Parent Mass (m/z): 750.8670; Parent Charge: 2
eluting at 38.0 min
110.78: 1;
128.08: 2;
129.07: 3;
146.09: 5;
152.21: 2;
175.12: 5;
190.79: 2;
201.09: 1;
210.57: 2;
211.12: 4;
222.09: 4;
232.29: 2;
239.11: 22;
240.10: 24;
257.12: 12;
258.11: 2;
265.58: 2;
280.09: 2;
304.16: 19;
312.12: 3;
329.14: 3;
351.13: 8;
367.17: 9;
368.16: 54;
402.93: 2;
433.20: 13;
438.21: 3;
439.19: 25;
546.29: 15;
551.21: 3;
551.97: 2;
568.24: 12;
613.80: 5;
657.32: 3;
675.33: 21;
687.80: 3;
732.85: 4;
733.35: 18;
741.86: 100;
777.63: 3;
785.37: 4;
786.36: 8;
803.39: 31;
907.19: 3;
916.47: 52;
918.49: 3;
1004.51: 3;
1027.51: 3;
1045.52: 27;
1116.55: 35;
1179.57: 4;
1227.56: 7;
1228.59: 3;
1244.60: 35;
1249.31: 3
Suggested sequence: QQQAELQELEER (99%)
Elemental formula: C61H101N19O25 | Calculated mass: 1499.7216 Da | Precursor error: -1.4 ppm | Share of listed intensity explained: 85% | Cleavages seen: 10 of 11 | Protein match: Microtubule-associated tumor suppressor candidate 2 (MTUS2, Q5JR59) | Residues: 1092-1103 | Precursor neutral mass: 1499.719 Da | Residues the ladder does not order: none
Fragment annotation: 175.12 [y1], 201.09 [int(AE)], 239.11 [b2-H2O], 240.10 [b2-NH3], 257.12 [b2], 258.11 [int(QE)], 304.16 [y2], 329.14 [int(QAE)], 367.17 [b3-H2O], 368.16 [b3-NH3], 433.20 [y3], 438.21 [b4-H2O], 439.19 [b4-NH3], 546.29 [y4], 568.24 [b5-NH3], 613.80 [y10-H2O++], 657.32 [y5-H2O], 675.33 [y5], 741.86 [prec-H2O++], 785.37 [y6-H2O], 786.36 [y6-NH3], 803.39 [y6], 916.47 [y7], 1027.51 [y8-H2O], 1045.52 [y8], 1116.55 [y9], 1179.57 [b10-H2O], 1244.60 [y10]

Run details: organism=Homo sapiens. The fragments were produced by HCD.